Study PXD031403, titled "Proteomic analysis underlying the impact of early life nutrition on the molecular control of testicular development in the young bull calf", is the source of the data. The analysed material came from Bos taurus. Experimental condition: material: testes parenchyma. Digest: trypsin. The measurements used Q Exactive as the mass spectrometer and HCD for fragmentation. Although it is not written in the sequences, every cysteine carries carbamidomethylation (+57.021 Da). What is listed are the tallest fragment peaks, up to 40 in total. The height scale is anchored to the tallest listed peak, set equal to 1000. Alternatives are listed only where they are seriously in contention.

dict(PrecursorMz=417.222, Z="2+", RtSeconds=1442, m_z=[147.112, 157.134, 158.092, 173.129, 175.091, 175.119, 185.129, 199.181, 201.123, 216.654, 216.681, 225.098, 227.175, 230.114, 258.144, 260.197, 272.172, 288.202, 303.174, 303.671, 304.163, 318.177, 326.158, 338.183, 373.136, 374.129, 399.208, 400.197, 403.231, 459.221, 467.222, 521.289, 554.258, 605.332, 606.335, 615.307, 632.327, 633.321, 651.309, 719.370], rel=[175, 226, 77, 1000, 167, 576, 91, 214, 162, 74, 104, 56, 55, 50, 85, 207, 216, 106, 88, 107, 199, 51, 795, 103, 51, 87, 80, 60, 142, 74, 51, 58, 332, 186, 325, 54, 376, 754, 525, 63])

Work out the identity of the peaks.
147.112 (y1), 260.197 (y2), 633.321 (y6), 201.123 (b2), 258.144 (b3), 459.221 (b5), 615.307 (y6-H2O), 173.129 (a2), 374.129 (internal GSND)

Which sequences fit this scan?
SLGSNDLK [99%]

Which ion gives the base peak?
Ion a2 is the peak at m/z 173.129: the first 2 residues (SL), charge 1+, minus CO.

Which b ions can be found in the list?
b2, b3 and b5.

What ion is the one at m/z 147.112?
Identity of m/z 147.112: y1 - the last residue (K), charge 1+.

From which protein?
3-hydroxyisobutyryl-CoA hydrolase, mitochondrial (HIBCH, Q2HJ73), residues 378 to 385.